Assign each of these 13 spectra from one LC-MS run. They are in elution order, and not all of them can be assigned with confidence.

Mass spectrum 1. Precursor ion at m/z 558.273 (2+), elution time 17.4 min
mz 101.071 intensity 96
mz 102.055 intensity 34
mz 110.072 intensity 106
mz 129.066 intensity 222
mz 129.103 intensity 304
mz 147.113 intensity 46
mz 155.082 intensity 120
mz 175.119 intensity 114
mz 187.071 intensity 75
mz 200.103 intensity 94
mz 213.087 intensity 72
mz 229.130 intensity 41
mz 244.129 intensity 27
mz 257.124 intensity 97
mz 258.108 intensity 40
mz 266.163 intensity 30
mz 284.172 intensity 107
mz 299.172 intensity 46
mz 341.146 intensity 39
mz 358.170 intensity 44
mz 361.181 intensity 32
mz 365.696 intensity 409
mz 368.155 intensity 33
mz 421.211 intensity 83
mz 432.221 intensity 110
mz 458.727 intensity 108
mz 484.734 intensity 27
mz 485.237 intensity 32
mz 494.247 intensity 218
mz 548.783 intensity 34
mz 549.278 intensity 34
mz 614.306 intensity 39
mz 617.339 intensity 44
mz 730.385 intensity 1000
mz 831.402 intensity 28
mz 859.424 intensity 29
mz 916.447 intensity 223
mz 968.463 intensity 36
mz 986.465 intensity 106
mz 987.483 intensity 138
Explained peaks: 101.07: a2, 102.06: E immonium, 129.07: b2, 175.12: y1, 187.07: internal GE, 200.10: b3, 229.13: a4, 257.12: b4, 258.11: internal AGE, 299.17: internal P[Oxidation]GK, 361.18: y3, 365.70: y7(2+), 368.16: b5-18, 421.21: y8-18(2+), 432.22: y4, 458.73: y9(2+), 485.24: y10-18(2+), 494.25: y10(2+), 617.34: y6, 730.39: y7, 859.42: y8, 916.45: y9, 987.48: y10
Top candidate: GAAGEP[Oxidation]GKAGER (90%)

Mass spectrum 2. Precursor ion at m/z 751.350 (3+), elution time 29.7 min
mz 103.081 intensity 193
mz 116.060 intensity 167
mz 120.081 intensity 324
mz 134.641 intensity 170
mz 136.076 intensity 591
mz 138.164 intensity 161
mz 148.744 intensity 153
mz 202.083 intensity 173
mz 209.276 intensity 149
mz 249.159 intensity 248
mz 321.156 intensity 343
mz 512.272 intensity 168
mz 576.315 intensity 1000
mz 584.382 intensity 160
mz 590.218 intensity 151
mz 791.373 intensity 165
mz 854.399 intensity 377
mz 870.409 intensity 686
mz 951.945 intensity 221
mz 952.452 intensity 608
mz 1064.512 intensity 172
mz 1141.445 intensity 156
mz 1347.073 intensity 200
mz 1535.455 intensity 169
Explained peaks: 120.08: F immonium, 136.08: Y immonium, 202.08: b3, 576.32: y10(2+), 791.37: y14(2+), 870.41: y16(2+), 951.95: y17(2+), 952.45: y17(2+) M+1
Top candidate: SGGFYSAEDADSPPERGQRPK with an M+1 precursor (90%)

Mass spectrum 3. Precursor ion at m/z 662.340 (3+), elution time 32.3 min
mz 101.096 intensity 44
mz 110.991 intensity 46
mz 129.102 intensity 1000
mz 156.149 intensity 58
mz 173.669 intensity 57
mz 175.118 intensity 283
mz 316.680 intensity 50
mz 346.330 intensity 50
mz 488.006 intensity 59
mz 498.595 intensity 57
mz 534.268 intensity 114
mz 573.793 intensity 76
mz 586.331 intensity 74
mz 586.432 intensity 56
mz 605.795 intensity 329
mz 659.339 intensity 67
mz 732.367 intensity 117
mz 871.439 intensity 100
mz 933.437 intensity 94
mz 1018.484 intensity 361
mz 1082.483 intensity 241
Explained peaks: 129.10: b2(2+), 175.12: y1, 732.37: b14(2+)
Top candidate: KKSSTIPSNNVYSGGSMAR with an M+1 precursor (55%); or KYDIYFADGKVYALYR (15%); or something else (30%)
Another sequence also explains some of the peaks.

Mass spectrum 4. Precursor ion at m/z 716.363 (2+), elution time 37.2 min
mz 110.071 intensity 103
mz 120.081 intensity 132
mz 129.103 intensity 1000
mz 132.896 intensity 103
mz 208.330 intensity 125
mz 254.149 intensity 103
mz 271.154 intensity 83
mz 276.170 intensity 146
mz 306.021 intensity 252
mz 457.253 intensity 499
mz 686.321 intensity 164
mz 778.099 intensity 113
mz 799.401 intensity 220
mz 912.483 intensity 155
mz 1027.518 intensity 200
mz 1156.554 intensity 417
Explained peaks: 120.08: F immonium, 276.17: b2, 457.25: y4, 686.32: y6, 799.40: y7, 912.48: y8, 1027.52: y9, 1156.55: y10
Top candidate: FKEDLLNN[Deamidated]GQPR (98%)

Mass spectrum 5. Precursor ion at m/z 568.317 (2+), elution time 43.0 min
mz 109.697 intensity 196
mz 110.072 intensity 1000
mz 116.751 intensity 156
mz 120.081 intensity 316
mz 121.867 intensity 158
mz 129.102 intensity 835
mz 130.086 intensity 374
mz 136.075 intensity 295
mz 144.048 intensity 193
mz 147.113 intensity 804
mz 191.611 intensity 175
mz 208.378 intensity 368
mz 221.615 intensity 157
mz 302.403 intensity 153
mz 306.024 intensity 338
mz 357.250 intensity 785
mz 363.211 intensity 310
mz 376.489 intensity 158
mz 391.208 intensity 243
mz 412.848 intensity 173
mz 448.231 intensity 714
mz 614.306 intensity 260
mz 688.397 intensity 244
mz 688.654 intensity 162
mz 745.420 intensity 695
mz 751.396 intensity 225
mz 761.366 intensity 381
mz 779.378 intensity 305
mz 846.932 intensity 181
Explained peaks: 110.07: H immonium, 120.08: F immonium, 129.10: y1-18, 130.09: y1-17, 147.11: y1, 357.25: y3, 363.21: a4, 391.21: b4, 448.23: b5, 614.31: b7-18, 688.40: y6, 745.42: y7, 761.37: b8-18, 779.38: b8
Top candidate: [Delta:H(2)C(2)]-LGGHGPSFPLK (40%); or something else (60%)

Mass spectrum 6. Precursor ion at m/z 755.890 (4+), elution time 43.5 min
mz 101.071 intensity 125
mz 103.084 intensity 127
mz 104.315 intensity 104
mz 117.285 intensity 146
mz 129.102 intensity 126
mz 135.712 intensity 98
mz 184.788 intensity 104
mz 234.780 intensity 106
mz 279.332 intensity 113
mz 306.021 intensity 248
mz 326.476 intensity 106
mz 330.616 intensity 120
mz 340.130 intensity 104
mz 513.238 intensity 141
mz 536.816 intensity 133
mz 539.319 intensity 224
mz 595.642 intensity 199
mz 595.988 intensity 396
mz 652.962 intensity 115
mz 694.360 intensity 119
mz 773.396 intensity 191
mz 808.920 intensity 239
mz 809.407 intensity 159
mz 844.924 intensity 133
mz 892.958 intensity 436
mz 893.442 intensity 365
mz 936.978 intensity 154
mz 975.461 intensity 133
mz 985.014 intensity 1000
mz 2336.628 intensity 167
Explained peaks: 101.07: Q immonium, 536.82: y9(2+), 539.32: b6, 595.64: y17(3+), 694.36: y12(2+), 773.40: y14(2+), 808.92: y15(2+), 892.96: y17(2+), 985.01: y19(2+)
Top candidate: VPSALAPASQEPSPAASAEADGKLIQDSRR with an M+1 precursor (55%); or VPSALAPASQ[Deamidated]EPSPAASAEADGKLIQDSRR (5%); or something else (40%)
The 1 Da shift has two readings: isotope or deamidation.

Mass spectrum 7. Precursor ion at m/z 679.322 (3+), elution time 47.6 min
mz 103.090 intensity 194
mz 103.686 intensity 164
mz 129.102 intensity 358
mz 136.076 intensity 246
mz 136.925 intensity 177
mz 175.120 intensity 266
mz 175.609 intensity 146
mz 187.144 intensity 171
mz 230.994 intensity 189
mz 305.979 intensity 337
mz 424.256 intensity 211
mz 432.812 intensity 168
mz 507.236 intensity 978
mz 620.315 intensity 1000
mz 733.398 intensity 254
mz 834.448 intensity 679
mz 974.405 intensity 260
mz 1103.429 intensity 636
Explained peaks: 175.12: y1, 507.24: y4, 620.32: y5, 733.40: y6, 834.45: y7, 974.41: b9, 1103.43: b10
Top candidate: ADGSWREGDEVTLIC[Propionamide]SAR (40%); or something else (60%)

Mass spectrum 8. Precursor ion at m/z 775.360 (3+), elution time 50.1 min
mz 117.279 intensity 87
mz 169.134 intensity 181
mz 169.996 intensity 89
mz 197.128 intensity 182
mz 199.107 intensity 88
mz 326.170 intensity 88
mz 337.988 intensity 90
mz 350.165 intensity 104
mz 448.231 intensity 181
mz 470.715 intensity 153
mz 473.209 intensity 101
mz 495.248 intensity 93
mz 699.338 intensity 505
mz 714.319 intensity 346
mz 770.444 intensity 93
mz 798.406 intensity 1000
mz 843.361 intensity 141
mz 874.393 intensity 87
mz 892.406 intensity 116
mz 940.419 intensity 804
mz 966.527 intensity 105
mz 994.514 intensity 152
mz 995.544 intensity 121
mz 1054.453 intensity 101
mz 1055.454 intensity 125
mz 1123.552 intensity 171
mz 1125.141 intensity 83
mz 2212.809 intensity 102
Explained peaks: 169.13: internal VP-28, 197.13: internal VP, 326.17: internal EVP, 448.23: b8(2+), 470.72: y8(2+), 699.34: b6, 714.32: y6, 798.41: b7, 843.36: y7, 940.42: y8, 966.53: a9, 994.51: b9, 1054.45: y9, 1055.45: y9 M+1, 1123.55: b10
Top candidate: N[Deamidated]GQRLEVPVEM[Oxidation]NPEGYMTSR (80%); or something else (20%)

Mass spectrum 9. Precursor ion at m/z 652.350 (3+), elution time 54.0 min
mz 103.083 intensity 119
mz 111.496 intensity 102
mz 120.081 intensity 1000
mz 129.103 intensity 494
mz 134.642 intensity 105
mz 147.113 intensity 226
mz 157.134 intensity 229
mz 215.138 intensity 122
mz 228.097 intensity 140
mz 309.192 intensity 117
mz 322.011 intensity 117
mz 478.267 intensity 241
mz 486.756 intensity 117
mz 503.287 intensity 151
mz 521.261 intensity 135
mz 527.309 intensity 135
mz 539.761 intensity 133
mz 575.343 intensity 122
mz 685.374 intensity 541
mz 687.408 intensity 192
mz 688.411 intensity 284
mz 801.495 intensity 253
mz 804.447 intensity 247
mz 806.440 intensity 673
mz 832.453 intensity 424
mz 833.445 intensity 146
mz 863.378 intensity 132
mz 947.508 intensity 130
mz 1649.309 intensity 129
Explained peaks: 120.08: F immonium, 129.10: y1-18, 147.11: y1, 215.14: internal IT, 478.27: y4, 486.76: b9-18(2+), 527.31: b4, 685.37: b6, 804.45: a7, 806.44: y8, 832.45: b7
Top candidate: RAWITGFTGSAGTAVVTMK with an M+1 precursor (90%)

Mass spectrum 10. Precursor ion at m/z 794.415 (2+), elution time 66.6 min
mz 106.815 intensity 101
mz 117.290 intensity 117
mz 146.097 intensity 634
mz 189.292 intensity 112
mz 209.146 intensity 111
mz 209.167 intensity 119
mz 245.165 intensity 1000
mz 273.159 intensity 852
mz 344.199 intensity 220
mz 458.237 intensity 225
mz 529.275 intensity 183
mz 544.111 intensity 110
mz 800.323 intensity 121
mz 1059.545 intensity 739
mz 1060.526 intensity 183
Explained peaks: 245.17: a2, 273.16: b2, 344.20: b3, 458.24: b4, 529.28: b5, 1059.55: y10
Top candidate: [Delta:H(2)C(2)]-VFANAPDSAC[Carbamidomethyl]VIGLK (40%); or something else (60%)

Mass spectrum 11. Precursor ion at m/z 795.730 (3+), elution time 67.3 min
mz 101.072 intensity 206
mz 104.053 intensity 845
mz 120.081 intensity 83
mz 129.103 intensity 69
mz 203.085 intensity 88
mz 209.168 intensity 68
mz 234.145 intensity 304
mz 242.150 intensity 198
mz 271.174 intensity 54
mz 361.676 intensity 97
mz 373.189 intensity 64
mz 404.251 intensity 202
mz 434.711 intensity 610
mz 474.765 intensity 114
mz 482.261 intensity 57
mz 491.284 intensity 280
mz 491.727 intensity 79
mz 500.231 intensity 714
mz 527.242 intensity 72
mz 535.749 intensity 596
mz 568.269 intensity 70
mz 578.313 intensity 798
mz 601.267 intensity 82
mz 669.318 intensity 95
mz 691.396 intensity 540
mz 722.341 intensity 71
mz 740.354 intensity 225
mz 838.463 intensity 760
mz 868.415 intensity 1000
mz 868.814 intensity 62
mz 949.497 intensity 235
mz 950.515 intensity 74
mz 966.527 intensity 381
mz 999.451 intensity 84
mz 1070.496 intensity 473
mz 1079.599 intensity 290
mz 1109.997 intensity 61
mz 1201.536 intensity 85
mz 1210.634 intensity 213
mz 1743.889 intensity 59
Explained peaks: 101.07: Q immonium, 104.05: M immonium, 129.10: y1-18, 234.15: y2, 373.19: internal LMQ, 578.31: y5, 691.40: y6, 1070.50: b10
Top candidate: ESQPEMSPALHLMQNLDTKSK with an M+1 precursor (35%); or something else (65%)

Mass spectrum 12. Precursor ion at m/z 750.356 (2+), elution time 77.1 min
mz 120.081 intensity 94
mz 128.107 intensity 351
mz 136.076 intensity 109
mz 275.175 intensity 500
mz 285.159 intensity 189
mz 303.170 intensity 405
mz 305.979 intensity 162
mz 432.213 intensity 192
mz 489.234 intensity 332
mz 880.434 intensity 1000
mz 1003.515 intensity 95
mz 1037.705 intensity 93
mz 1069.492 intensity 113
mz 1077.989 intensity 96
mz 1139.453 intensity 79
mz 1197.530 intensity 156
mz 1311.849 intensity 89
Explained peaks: 120.08: F immonium, 128.11: a1, 275.18: a2, 285.16: b2-18, 303.17: b2, 432.21: b3, 489.23: b4, 880.43: y7, 1197.53: y10
Top candidate: [Acetyl]-IFEGMPVTFTC[Carbamidomethyl]R (35%); or something else (65%)

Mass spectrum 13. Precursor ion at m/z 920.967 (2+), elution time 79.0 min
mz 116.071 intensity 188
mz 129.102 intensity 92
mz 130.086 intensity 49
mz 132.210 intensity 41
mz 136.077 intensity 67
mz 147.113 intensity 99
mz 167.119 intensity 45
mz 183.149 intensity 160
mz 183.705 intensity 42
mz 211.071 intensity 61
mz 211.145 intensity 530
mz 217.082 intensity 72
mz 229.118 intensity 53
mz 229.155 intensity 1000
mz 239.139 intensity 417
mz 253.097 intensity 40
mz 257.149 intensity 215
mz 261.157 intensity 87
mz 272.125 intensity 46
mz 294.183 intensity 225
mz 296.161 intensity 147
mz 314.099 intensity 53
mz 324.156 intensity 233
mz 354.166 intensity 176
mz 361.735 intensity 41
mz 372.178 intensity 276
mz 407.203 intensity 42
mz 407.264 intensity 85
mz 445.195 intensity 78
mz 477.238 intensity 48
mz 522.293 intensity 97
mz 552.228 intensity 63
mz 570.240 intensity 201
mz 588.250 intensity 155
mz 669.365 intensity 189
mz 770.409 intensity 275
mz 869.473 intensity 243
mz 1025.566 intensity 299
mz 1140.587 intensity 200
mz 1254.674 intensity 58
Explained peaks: 116.07: a1, 129.10: y1-18, 130.09: y1-17, 147.11: y1, 217.08: internal DT, 229.12: internal LD, 229.16: a2, 239.14: b2-18, 257.15: b2, 272.13: internal DGV, 294.18: y2, 354.17: b3-18, 372.18: b3, 407.26: y3, 445.20: internal LDTD, 477.24: internal TFDL, 522.29: y4, 570.24: b5-18, 588.25: b5, 669.37: y5, 770.41: y6, 869.47: y7, 1025.57: y9, 1140.59: y10
Top candidate: [Acetyl]-TLDTDLDGVVTFDLFK (90%)

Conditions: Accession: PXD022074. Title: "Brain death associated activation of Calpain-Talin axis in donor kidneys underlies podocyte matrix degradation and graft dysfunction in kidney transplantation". The sample was prepared from Homo sapiens. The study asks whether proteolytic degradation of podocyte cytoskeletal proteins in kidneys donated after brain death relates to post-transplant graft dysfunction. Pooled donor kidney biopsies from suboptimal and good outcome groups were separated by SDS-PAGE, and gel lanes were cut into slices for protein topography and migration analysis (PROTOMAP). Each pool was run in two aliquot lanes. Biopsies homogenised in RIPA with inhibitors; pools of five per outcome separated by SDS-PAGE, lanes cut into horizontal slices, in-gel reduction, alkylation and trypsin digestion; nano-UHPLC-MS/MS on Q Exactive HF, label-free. Sample conditions: run type: fraction series; material: kidney cortex biopsy, pooled; fraction: gel slice 09. Proteins were digested with trypsin. Mass spectrometer: Q Exactive HF.